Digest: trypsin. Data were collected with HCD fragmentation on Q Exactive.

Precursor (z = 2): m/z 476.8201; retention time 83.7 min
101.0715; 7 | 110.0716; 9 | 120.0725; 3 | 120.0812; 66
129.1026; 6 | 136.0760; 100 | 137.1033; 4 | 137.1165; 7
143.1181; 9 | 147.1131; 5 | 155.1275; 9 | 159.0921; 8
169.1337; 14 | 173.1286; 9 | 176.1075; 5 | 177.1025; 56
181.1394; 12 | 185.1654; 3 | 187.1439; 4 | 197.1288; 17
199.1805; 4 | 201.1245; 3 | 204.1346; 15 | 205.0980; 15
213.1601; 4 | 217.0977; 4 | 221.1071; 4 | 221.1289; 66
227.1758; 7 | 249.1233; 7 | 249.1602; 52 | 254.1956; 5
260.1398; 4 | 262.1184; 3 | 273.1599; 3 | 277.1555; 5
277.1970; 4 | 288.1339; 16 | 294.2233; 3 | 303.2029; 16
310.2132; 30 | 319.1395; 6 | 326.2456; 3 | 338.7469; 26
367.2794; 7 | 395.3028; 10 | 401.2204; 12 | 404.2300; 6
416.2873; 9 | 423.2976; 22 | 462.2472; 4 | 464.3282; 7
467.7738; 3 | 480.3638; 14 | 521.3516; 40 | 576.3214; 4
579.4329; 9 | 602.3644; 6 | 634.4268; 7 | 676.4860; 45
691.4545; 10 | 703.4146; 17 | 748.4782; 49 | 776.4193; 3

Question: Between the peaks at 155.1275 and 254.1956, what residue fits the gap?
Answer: The spacing of 99.0681 matches valine (V), whose residue mass is 99.0684.

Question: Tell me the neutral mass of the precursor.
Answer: The m/z less the proton mass (1.00728), all multiplied by 2, is 951.626 Da.

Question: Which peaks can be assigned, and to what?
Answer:
155.1275 y1
254.1956 y2
367.2794 y3
480.3638 y4
579.4329 y5
676.4860 y6
338.7469 y6^2
277.1555 b2
137.1165 y1-H2O
249.1602 a2
310.2132 PVL internal
326.2456 VLL internal
423.2976 PVLL internal
136.0760 imm. Y

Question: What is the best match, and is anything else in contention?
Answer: LYPVLLVK[+8.0142]
Probability correct: 99%

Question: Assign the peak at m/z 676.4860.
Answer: It is y6 at m/z 676.4860: the last 6 residues (PVLLVK), charge 1+.

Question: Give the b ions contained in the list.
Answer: b2.

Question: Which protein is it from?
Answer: Large ribosomal subunit protein mL55 (MRPL55, Q7Z7F7), residues 51 to 58.